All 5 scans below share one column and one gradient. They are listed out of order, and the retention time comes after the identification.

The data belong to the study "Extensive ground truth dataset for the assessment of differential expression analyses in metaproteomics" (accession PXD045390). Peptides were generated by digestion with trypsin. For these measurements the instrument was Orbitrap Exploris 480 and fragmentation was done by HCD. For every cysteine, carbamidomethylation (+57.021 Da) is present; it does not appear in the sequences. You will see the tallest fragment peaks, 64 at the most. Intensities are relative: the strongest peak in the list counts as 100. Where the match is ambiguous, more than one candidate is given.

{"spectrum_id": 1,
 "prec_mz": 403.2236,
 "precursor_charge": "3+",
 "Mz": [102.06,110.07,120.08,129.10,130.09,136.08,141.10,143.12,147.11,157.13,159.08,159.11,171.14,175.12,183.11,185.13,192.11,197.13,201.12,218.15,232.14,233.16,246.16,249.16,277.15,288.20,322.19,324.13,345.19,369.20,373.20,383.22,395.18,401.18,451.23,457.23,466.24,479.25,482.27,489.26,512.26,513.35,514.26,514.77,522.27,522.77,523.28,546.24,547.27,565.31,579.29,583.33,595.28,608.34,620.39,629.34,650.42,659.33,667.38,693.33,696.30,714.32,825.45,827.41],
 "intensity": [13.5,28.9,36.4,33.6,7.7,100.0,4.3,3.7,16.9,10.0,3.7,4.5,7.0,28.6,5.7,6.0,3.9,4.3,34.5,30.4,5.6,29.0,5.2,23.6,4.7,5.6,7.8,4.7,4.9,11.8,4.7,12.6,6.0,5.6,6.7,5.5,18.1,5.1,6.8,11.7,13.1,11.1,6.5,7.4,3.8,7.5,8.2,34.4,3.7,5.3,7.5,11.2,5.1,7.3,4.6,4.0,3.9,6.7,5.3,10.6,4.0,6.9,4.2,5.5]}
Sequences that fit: {"VRPETLEHAR": "98%"}
Fragment assignments: 102.06 imm E | 110.07 imm H | 120.08 b2-17^2 | 175.12 y1 | 192.11 y3^2 | 246.16 y2 | 383.22 y3 | 451.23 internal LEHA | 482.27 b4 | 512.26 y4 | 565.31 b5-18 | 583.33 b5 | 825.45 b7
Retention time: 41.5 min

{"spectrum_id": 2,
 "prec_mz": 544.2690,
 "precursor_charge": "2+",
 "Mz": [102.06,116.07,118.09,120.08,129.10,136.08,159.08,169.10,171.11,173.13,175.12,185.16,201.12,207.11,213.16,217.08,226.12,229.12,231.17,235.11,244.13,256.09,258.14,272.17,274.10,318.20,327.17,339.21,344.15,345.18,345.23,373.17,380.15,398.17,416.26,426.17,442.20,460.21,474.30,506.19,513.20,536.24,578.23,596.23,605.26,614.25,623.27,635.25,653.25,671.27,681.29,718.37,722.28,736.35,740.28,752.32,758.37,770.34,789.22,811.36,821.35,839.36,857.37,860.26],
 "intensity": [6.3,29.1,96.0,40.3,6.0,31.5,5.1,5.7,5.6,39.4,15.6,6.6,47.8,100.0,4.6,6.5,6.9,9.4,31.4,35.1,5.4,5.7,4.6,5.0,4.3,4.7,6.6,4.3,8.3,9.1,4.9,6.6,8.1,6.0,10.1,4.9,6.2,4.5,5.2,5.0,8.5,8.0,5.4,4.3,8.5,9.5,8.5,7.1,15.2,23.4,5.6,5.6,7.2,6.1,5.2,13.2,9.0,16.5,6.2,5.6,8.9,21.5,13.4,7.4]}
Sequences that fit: {"SFYDTGVSLV": "99%"}
Fragment assignments: 118.09 y1 | 120.08 imm F | 136.08 imm Y | 159.08 internal TG | 173.13 internal SL-28 | 201.12 internal SL | 207.11 a2 | 213.16 y2-18 | 217.08 internal DT | 226.12 internal GVS-18 | 231.17 y2 | 235.11 b2 | 244.13 internal GVS | 256.09 internal DTG-18 | 258.14 internal TGV | 274.10 internal DTG | 318.20 y3 | 345.18 internal TGVS | 373.17 internal DTGV | 398.17 b3 | 426.17 internal FYD | 513.20 b4 | 596.23 b5-18 | 614.25 b5 | 653.25 b6-18 | 671.27 b6 | 752.32 b7-18 | 770.34 b7 | 839.36 b8-18 | 857.37 b8
Retention time: 118.2 min

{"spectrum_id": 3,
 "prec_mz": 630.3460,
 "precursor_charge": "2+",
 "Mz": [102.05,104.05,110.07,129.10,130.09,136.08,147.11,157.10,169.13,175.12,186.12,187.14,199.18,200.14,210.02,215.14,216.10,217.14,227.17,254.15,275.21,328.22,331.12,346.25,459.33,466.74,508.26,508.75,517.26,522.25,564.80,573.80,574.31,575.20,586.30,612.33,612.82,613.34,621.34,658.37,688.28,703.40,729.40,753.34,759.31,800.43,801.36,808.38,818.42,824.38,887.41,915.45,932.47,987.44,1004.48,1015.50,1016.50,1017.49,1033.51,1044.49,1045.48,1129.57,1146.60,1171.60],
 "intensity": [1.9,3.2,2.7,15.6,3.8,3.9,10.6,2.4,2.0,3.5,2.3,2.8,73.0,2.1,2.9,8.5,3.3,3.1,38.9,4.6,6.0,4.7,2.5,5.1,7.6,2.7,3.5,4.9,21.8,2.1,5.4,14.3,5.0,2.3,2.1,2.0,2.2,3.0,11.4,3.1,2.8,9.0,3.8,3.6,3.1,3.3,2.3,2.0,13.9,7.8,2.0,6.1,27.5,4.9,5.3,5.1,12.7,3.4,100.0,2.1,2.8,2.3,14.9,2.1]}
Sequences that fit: {"ILTNDEDLAKK": "99%"}
Fragment assignments: 102.05 imm E | 129.10 y1-18 | 130.09 y1-17 | 147.11 y1 | 187.14 internal LT-28 | 199.18 a2 | 200.14 internal AK | 215.14 internal LT | 216.10 internal TN | 227.17 b2 | 275.21 y2 | 328.22 b3 | 331.12 internal TND | 346.25 y3 | 459.33 y4 | 466.74 y8^2 | 508.26 y9-18^2 | 508.75 y9-17^2 | 517.26 y9^2 | 564.80 y10-18^2 | 573.80 y10^2 | 621.34 p-18^2 | 703.40 y6 | 801.36 b7 | 818.42 y7 | 932.47 y8 | 1015.50 y9-18 | 1033.51 y9 | 1129.57 y10-17 | 1146.60 y10
Retention time: 57.2 min

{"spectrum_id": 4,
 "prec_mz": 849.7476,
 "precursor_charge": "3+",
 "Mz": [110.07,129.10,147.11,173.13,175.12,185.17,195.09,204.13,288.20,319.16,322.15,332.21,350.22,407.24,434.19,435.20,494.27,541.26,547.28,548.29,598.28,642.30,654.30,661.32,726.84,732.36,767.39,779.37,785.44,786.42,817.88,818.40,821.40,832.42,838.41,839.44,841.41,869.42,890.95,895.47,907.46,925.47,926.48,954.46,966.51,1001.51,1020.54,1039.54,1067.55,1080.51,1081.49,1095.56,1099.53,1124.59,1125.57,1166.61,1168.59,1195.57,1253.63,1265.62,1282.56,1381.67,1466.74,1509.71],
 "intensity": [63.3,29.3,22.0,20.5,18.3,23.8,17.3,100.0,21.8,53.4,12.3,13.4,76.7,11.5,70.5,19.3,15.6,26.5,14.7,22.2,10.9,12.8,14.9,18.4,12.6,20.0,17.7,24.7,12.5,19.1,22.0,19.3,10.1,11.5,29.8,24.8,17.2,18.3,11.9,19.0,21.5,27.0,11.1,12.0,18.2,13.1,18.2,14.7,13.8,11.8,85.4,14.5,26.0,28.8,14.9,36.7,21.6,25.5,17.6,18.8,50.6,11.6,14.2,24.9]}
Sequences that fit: {"LVHGSCLASIGAVSNPDHANIN(+0.98)DGK": "99%"}
Fragment assignments: 110.07 imm H | 129.10 y1-18 | 147.11 y1 | 185.17 a2 | 195.09 internal HG | 204.13 y2 | 319.16 y3 | 322.15 y6-18^2 | 332.21 b3-18 | 350.22 b3 | 407.24 b4 | 434.19 y4 | 435.20 y8^2 | 494.27 b5 | 541.26 y10^2 | 547.28 y5 | 548.29 b11^2 | 598.28 y11^2 | 654.30 b6 | 661.32 y6 | 726.84 y14^2 | 732.36 y7 | 767.39 b7 | 838.41 b8 | 869.42 y8 | 907.46 b9-18 | 925.47 b9 | 1020.54 b10-18 | 1081.49 y10 | 1095.56 b11 | 1099.53 y22^2 | 1166.61 b12 | 1282.56 y12 | 1466.74 b15 | 1509.71 y15
Retention time: 68.5 min

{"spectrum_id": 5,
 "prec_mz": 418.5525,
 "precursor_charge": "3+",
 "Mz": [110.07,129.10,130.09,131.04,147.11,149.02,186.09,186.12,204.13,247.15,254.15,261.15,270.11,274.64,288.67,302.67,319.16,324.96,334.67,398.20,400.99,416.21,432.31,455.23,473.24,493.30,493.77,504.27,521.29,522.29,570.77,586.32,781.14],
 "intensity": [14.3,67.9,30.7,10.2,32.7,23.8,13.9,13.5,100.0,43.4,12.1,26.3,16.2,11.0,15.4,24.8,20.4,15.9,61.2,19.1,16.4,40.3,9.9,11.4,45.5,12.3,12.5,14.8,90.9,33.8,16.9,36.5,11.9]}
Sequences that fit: {"IRNHM(+15.99)LGPN(+0.98)GK": "99%"}
Fragment assignments: 110.07 imm H | 129.10 y1-18 | 130.09 y1-17 | 147.11 y1 | 186.12 y2-18 | 204.13 y2 | 261.15 b4^2 | 270.11 internal GPN(+0.98) | 319.16 y3 | 334.67 b5^2 | 398.20 y4-18 | 416.21 y4 | 473.24 y5 | 493.30 a4 | 504.27 b4-17 | 521.29 b4 | 586.32 y6
Retention time: 33.3 min